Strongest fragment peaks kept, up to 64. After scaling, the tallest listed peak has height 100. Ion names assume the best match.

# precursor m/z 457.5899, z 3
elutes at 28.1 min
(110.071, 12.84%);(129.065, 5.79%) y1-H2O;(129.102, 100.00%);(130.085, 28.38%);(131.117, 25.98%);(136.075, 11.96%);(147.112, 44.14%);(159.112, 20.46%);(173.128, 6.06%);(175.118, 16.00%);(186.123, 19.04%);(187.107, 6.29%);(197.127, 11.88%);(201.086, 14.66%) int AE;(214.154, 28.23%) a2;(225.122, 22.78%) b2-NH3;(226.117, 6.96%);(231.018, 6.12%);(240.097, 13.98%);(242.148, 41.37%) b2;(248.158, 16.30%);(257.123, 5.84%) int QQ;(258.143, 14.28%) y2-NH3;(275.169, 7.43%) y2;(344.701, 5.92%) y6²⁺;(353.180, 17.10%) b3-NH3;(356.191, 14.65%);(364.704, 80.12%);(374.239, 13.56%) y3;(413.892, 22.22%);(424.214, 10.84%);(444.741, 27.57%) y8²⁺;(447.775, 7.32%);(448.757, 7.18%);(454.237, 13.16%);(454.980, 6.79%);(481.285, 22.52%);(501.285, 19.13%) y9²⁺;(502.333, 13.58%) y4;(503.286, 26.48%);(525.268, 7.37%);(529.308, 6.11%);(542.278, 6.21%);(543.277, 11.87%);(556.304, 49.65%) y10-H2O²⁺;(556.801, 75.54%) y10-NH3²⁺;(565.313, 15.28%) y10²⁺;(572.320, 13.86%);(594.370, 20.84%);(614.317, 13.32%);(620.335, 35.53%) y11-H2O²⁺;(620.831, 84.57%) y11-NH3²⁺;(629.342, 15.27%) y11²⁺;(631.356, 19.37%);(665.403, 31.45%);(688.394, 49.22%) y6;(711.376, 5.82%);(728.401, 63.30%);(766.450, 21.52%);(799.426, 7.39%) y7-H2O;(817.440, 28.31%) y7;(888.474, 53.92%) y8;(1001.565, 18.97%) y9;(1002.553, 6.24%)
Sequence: IQQIAEGEKVKQ
Confidence: 99%
PTMs: none; Calculated mass: 1369.7565 Da; Error: -6.3 ppm; Bond coverage: 9 of 11; Protein match: Flotillin-2 (FLOT2, Q14254); Taxon: Homo sapiens; Observed mass: 1369.748 Da

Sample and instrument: The biological source of the sample is Homo sapiens. The method of fragmentation was HCD.